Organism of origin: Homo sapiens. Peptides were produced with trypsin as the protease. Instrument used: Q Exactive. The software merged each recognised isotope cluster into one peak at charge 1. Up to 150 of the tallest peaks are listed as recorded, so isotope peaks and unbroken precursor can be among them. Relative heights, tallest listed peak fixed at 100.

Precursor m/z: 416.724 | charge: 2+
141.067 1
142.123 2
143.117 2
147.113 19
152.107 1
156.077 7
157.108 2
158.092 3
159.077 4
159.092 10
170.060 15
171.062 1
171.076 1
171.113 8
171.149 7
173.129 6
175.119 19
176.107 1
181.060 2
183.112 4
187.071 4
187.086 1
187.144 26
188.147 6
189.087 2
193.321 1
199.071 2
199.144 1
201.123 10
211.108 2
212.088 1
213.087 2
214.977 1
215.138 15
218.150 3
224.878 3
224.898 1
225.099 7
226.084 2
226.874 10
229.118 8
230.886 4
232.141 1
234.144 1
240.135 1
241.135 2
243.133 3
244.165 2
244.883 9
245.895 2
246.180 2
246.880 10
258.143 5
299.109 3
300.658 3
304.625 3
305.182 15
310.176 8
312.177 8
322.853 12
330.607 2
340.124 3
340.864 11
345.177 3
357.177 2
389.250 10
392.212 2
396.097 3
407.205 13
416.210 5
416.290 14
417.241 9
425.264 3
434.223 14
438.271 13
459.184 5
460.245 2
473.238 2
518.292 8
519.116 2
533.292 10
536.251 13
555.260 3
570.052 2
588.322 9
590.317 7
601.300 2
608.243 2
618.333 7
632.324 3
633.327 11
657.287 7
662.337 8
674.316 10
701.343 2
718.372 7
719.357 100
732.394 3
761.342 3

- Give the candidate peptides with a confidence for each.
  * IGEVESAK	high, 99%

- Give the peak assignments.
  y1 = 147.11, y2 = 218.15, y3 = 305.18, y4 = 434.22, y5 = 533.29, y6 = 662.34, y7 = 719.36, b2 = 171.11, y2-NH3 = 201.12, y5-H2O++ = 258.14, y7-H2O = 701.34, a2 = 143.12

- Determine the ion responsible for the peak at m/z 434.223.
  That's y4 at m/z 434.223, in other words the last 4 residues (ESAK), charge 1+.

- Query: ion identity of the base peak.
  Assignment for m/z 719.357: y7, i.e. the last 7 residues (GEVESAK), charge 1+.